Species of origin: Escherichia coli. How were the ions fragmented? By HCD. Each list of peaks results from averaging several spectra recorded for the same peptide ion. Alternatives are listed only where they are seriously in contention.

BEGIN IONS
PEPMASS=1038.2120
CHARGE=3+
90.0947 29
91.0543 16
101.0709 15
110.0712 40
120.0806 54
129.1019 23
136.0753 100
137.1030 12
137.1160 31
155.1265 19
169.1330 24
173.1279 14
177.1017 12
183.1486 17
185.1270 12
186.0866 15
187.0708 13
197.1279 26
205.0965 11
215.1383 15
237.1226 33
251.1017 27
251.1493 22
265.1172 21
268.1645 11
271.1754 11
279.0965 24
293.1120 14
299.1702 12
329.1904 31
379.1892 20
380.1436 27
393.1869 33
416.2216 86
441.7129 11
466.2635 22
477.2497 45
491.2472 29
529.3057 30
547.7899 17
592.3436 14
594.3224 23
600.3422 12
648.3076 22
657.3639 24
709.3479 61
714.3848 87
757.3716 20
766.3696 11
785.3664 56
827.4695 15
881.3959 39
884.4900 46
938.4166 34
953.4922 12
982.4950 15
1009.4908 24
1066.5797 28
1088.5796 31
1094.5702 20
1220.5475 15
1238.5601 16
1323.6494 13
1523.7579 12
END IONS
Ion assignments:
101.0709 → imm Q
110.0712 → imm H
120.0806 → imm F
129.1019 → y1-H2O
136.0753 → imm Y
186.0866 → int. GAG
268.1645 → y4++
299.1702 → int. IGAG
329.1904 → a3
393.1869 → b6++
441.7129 → b7++
491.2472 → b8++
547.7899 → b9++
592.3436 → y5
648.3076 → b5
757.3716 → a6
785.3664 → b6
982.4950 → y8
1066.5797 → a9
1094.5702 → b9
Suggested sequence: RAEQYHPVIPIGAGNEVTVVFQDGFQLK (90%)
Modifications: none | Monoisotopic mass: 3111.6142 Da | Matched intensity: 34% | Taxon: Escherichia coli | Stretches of unproven order: R1-Y5, P10-V20, F21-D23, F25-K28